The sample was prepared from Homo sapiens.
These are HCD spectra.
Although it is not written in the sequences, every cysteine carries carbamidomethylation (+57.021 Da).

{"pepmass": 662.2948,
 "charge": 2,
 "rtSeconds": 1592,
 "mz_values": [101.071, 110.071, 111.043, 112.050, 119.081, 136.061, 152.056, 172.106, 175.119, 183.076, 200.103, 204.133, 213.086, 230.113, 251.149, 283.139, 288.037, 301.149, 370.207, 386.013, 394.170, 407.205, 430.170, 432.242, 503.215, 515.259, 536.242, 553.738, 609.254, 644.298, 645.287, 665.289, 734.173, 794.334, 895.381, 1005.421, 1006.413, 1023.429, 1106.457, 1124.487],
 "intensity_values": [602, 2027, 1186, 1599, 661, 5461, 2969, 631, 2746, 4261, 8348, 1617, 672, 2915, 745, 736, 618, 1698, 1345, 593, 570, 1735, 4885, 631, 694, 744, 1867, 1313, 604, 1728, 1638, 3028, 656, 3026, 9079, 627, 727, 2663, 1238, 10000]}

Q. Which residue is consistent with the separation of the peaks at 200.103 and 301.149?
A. The peaks are 101.046 apart, matching threonine (T) with residue mass 101.048.

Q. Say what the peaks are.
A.
y1+ +R: 175.119
y3+ +MT: 407.205
y4+ +E: 536.242
y5+ +E: 665.289
y6+ +E: 794.334
y7+ +T: 895.381
y8+ +Q: 1023.429
y9+ +T: 1124.487
b2+ +AQ: 200.103
b3+ +T: 301.149
y8-H2O+: 1005.421
y8-NH3+: 1006.413
y8-H2O++: 503.215
y9-H2O++: 553.738
b2-NH3+: 183.076
b3-H2O+: 283.139
a2+: 172.106
internal-QT: 230.113
imm Q: 101.071

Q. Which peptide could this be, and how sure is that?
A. AQTQTEEEMTR - secure, 99%

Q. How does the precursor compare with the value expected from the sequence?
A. The calculated m/z equals 662.2959; accordingly, the error equals -1.7 ppm.

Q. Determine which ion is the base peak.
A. m/z 1124.487 is labelled y9+, which refers to the last 9 residues (TQTEEEMTR), charge 1+.

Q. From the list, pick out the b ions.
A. b2 and b3.

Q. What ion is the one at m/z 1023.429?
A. m/z: 1023.429 | Ion: y8+ | Description: the last 8 residues (QTEEEMTR), charge 1+